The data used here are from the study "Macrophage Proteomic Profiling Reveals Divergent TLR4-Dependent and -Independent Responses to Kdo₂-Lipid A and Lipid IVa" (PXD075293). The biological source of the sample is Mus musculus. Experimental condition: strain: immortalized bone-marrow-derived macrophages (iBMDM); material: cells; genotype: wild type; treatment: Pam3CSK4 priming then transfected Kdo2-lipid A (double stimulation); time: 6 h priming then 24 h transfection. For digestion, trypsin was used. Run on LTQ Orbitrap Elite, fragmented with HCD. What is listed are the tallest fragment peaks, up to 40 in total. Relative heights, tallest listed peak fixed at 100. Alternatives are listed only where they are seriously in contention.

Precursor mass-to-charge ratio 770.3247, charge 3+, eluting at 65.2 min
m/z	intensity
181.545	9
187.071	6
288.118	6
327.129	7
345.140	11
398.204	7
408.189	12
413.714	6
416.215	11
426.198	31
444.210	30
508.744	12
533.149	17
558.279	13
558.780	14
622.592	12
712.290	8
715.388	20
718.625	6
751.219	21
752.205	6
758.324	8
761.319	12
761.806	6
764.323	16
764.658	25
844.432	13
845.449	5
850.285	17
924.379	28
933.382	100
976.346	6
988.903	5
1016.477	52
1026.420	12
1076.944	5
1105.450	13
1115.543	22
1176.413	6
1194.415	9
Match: VGTGEPC[Carbamidomethyl]C[Carbamidomethyl]DW[Dioxidation]VGDEGAGHFVK (0.40)
Precursor neutral mass: 2307.952 Da
Fragment annotation:
715.388 → y(7)
844.432 → y(8)
1016.477 → y(10)
508.744 → y(10)^2+
1115.543 → y(11)
558.279 → y(11)^2+
933.382 → y(16)^2+
1026.420 → y(18)^2+
1076.944 → y(19)^2+
1105.450 → y(20)^2+
444.210 → b(5)
976.346 → b(9)
1194.415 → b(10)
413.714 → y(8)-H2O^2+
924.379 → y(16)-H2O^2+
988.903 → y(17)-H2O^2+
426.198 → b(5)-H2O
1176.413 → b(10)-H2O
416.215 → a(5)
764.323 → precursor-H2O^3+
764.658 → precursor-NH3^3+
187.071 → internal-GE
288.118 → internal-TGE
345.140 → internal-GTGE
533.149 → internal-PC[Carbamidomethyl]C[Carbamidomethyl]D
751.219 → internal-PC[Carbamidomethyl]C[Carbamidomethyl]DW[Dioxidation]
850.285 → internal-PC[Carbamidomethyl]C[Carbamidomethyl]DW[Dioxidation]V
558.780 → y(11)^2+ iso1